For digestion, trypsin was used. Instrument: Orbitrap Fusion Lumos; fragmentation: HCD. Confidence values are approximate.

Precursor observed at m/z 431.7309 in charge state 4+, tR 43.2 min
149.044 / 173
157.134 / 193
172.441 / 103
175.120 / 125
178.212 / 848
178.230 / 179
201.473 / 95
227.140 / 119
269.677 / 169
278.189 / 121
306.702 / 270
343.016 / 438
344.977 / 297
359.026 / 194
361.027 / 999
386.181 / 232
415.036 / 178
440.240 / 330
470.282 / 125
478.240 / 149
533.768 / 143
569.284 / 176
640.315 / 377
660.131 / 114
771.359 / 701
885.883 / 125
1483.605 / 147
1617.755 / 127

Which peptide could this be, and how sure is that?
RK(+114.04)QLEALMAEHQR
Reliability: 99%

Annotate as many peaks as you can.
| m/z | ion |
|---|---|
| 175.120 | y1 |
| 386.181 | y6++ |
| 440.240 | y3 |
| 478.240 | y8++ |
| 533.768 | y9-H2O++ |
| 569.284 | y4 |
| 640.315 | y5 |
| 771.359 | y6 |

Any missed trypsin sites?
The missed-cleavage count is 1, with no cut after R1.

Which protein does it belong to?
Pericentriolar material 1 protein (PCM1, Q15154), residues 840 to 852.

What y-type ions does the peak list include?
y1, y3, y4, y5, y6 and y8.